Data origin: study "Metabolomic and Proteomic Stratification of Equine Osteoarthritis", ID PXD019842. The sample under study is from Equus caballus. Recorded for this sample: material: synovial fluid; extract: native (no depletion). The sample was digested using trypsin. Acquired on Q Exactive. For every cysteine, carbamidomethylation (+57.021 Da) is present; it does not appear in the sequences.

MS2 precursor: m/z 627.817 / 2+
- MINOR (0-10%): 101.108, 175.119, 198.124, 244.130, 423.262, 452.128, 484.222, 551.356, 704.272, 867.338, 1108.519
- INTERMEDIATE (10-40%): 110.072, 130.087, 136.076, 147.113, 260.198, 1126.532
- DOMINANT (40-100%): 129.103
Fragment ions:
101.108 → a1
129.103 → y1-H2O
130.087 → y1-NH3
136.076 → Y immonium
147.113 → y1
198.124 → b2-H2O
244.130 → int. DK
260.198 → y2
423.262 → y3
551.356 → y4
704.272 → b6
1108.519 → b9
1126.532 → y9
Peptide call: KSEDEDKYLK (99%)
Chemical formula: C54H87N13O21
Bond coverage: 5 of 9
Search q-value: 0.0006
Organism: Equus caballus
Precursor neutral mass: 1253.619 Da